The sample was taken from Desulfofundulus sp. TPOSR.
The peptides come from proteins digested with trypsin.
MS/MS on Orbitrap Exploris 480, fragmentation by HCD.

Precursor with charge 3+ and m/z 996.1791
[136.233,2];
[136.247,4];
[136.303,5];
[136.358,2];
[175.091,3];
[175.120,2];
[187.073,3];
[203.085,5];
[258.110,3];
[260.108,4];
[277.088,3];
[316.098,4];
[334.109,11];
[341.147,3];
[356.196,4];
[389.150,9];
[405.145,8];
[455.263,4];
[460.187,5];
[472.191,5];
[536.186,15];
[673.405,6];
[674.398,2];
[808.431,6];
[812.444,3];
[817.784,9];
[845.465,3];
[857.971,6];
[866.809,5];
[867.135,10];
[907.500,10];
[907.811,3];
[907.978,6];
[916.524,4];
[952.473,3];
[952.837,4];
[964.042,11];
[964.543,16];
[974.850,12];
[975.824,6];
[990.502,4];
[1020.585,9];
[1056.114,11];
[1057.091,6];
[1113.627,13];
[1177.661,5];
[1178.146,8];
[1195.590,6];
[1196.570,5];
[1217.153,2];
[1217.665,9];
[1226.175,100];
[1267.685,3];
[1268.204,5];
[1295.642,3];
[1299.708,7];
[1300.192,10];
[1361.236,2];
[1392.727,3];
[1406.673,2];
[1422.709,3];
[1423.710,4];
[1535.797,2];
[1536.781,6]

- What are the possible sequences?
    MAGEM[+15.9949]PQDAIIVVNLSGRGDKDVQTVAR | 99%

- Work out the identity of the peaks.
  {"y23(2+)": 1226.18, "y18(2+) 13C": 964.54, "b5": 536.19, "y21(2+)": 1113.63, "parent-CH4SO(3+)": 974.85, "int. GEM[+15.9949]": 334.11, "y18(2+)": 964.04, "y20(2+)": 1056.11, "y17(2+)": 907.50, "b4": 389.15, "y19(2+)": 1020.59, "y23-NH3(2+)": 1217.67, "int. AGEM[+15.9949]": 405.15, "y24(2+)": 1299.71, "y16(2+)": 857.97, "y15(2+)": 808.43, "y6": 673.41, "b5-CH4SO": 472.19, "b2": 203.09, "y22(2+)": 1177.66, "y8": 916.52, "b3": 260.11, "parent-NH3(3+)": 990.50, "int. GEM[+15.9949]-H2O": 316.10, "int. EM[+15.9949]": 277.09, "a2": 175.09, "int. GE": 187.07, "int. AGE": 258.11, "int. PQD": 341.15, "y26(2+)": 1392.73, "y23-H2O(2+)": 1217.15, "y1": 175.12}

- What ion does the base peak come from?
  The peak at m/z 1226.175 is the ion y23(2+), which here means the last 23 residues (PQDAIIVVNLSGRGDKDVQTVAR), charge 2+.

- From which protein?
  Tryptophan synthase beta chain (trpB, A0A1M6HGP1, Desulfofundulus thermosubterraneus), residues 363 to 390.

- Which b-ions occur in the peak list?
  b2, b3, b4 and b5.

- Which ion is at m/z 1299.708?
  That peak, m/z 1299.708, is y24(2+): the last 24 residues (MPQDAIIVVNLSGRGDKDVQTVAR), charge 2+.